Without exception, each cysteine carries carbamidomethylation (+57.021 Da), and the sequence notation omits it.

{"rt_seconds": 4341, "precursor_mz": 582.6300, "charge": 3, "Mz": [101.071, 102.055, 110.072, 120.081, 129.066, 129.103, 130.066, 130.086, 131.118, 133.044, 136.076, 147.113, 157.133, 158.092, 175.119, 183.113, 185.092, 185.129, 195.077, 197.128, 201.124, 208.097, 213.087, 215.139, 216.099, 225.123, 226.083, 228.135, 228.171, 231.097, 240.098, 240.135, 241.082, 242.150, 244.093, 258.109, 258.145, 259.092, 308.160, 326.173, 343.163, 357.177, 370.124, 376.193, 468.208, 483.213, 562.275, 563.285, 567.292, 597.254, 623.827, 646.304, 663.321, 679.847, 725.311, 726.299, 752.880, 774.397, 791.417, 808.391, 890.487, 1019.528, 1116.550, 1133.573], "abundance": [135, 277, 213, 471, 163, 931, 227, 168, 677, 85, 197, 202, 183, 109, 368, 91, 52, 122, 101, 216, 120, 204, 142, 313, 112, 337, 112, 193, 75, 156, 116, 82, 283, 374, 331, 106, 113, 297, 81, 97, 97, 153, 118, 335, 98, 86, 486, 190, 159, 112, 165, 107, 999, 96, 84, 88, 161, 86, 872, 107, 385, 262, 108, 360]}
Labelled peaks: immonium Q (101.071), immonium E (102.055), y1-NH3+ (158.092), y1+ (175.119), int(NE-CO) (216.099), b2-NH3+ (225.123), int(NE-H2O) (226.083), int(IN) (228.135), int(VK) (228.171), int(EE-CO) (231.097), int(QE-H2O) (240.098), int(EE-H2O) (241.082), b2+ (242.150), int(NE) (244.093), int(QE) (258.109), int(EE) (259.092), int(NEV) (343.163), int(EIN) (357.177), y3+ (376.193), b4-NH3+ (483.213), y4+ (562.275), y9++ (567.292), y10++ (623.827), y5+ (663.321), y11-NH3++ (679.847), y12++ (752.880), y6-NH3+ (774.397), y6+ (791.417), y13-NH3++ (808.391), y7+ (890.487), y8+ (1019.528), y9-NH3+ (1116.550), y9+ (1133.573)
Suggested sequence: LQEEINEVKTWSNR, probability 0.99
Modifications: none | Elemental formula: C75H120N22O26 | Intensity explained: 58% | Source protein: Inhibitor of nuclear factor kappa-B kinase-interacting protein (IKBIP, Q70UQ0) | Residues: 122-135 | Protein's organism: Homo sapiens | Precursor neutral mass: 1744.868 Da | Residues whose order the peaks leave open: L1-Q2, S12-N13

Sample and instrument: Taxon: Homo sapiens. Sample conditions: material: fibroblast cells; treatment: interleukin 1-beta; extract: nuclear protein fraction; method: data-dependent LC-MS/MS, Q Exactive, label-free. The digestion used trypsin. Precursors were fragmented using HCD.